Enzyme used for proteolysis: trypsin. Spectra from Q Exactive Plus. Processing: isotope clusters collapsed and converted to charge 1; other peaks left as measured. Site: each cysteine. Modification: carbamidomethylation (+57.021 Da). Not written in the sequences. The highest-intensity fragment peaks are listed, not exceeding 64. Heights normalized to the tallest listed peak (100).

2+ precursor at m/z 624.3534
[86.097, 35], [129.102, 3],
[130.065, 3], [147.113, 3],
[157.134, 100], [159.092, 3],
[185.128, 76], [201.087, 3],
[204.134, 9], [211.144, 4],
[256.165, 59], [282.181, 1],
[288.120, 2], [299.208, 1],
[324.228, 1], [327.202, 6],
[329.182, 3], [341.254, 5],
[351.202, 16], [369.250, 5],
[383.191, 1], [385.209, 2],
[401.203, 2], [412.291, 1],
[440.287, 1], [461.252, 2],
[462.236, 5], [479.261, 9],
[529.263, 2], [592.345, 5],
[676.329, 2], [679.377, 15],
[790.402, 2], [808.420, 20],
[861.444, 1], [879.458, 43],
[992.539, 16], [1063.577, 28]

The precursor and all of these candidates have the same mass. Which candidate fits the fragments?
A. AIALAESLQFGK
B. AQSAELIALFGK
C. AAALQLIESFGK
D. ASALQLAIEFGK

Option A. Matches among the b and y ions: 14 for A, 3 for B, 5 for C and 3 for D.

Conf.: 99%
Peak identities:
157.134: a2
185.128: b2
256.165: b3
879.458: y8
86.097: imm L/I
1063.577: y10
808.420: y7
351.202: y3
992.539: y9
679.377: y6
204.134: y2
479.261: y4
369.250: b4
592.345: y5
341.254: a4
462.236: y4-NH3
329.182: int. SLQ
201.087: int. AE
129.102: y1-H2O
147.113: y1
790.402: y7-H2O
461.252: y4-H2O
288.120: int. AES
401.203: int. LAES
385.209: int. ALAE
861.444: y8-H2O
412.291: a5
440.287: b5